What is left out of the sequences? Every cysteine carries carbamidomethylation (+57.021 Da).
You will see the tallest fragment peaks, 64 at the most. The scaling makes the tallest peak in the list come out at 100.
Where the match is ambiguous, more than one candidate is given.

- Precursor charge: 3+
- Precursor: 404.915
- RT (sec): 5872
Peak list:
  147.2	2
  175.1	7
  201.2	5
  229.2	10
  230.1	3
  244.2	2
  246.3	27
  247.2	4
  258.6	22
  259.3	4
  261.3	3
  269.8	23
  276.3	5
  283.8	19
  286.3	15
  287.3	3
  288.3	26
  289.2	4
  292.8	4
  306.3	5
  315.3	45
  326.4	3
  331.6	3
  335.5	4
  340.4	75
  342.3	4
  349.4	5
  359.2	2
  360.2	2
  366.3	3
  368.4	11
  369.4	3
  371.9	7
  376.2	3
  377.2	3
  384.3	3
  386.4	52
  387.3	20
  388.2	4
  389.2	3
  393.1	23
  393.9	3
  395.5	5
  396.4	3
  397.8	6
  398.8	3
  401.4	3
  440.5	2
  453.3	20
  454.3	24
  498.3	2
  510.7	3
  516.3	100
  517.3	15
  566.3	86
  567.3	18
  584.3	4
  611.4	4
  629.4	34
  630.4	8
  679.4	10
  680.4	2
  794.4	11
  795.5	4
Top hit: ENKVILDLLR, firm
Modified residues: none
Molecular formula: C54H97N15O16
Theoretical neutral mass: 1211.7238 Da
Explained intensity: 65%
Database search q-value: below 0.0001
Precursor neutral mass: 1211.723 Da
Order taken from the database: E1-N2, K3-V4
What each peak is: 175.1 (y1), 288.3 (y2), 401.4 (y3), 516.3 (y4), 258.6 (y4++), 629.4 (y5), 315.3 (y5++), 371.9 (y6++), 244.2 (b2), 584.3 (b5), 292.8 (b5++), 384.3 (y3-NH3), 498.3 (y4-H2O), 453.3 (b4-H2O), 566.3 (b5-H2O), 283.8 (b5-H2O++), 679.4 (b6-H2O), 340.4 (b6-H2O++), 794.4 (b7-H2O), 454.3 (b8-H2O++ or b4-NH3), 517.3 (y4 13C), 567.3 (b5-H2O 13C), 630.4 (y5 13C)

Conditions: Sample species: Magallana gigas. Sample details: material: gill mitochondria; extract: phosphoprotein-enriched mitochondrial proteins. Proteins were digested with trypsin. Fragmentation = CID. The fragment scans are low resolution (about ±0.5 m/z).